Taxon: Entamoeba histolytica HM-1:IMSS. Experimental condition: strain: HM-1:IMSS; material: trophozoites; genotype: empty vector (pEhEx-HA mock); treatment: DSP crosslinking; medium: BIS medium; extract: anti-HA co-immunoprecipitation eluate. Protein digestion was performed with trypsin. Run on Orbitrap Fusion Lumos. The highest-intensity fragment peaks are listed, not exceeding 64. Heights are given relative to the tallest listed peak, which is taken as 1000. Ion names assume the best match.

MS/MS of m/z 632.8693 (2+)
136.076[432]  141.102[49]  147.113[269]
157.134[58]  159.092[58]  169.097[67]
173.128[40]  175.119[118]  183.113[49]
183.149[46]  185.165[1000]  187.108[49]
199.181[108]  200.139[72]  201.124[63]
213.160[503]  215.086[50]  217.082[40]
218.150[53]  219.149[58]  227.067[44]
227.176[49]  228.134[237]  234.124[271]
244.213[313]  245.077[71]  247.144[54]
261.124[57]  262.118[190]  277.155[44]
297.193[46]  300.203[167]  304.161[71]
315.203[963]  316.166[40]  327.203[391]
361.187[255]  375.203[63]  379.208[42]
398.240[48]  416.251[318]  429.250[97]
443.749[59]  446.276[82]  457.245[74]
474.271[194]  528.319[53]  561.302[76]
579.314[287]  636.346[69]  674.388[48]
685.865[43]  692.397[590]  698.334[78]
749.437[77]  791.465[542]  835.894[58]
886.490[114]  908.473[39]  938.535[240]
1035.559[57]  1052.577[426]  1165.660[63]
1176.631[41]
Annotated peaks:
| m/z | ion |
|---|---|
| 185.17 | a2+ |
| 315.20 | y3+ |
| 692.40 | y6+ |
| 791.47 | y7+ |
| 213.16 | b2+ |
| 136.08 | imm. Y |
| 1052.58 | y9+ |
| 327.20 | b3+ |
| 416.25 | y4+ |
| 579.31 | y5+ |
| 234.12 | int. NF-CO |
| 147.11 | y1+ |
| 361.19 | int. NFV |
| 938.54 | y8+ |
| 228.13 | int. LN |
| 474.27 | b4+ |
| 262.12 | int. NF |
| 446.28 | a4+ |
| 561.30 | y5-H2O+ |
| 457.25 | b4-NH3+ |
| 200.14 | y2-H2O+ |
| 169.10 | int. PA |
| 201.12 | y2-NH3+ |
| 375.20 | int. LNF |
| 1165.66 | y10+ |
| 219.15 | int. FV-CO |
| 1035.56 | y9-NH3+ |
| 247.14 | int. FV |
| 218.15 | y2+ |
| 141.10 | int. PA-CO |
| 398.24 | y4-H2O+ |
| 674.39 | y6-H2O+ |
| 297.19 | y3-H2O+ |
| 277.16 | int. IY |
Plausible peptides:
1) VLNFVIYTPAK [99%]
Modifications: none
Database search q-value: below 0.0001
Species: Entamoeba histolytica
Residues whose order the peaks leave open: none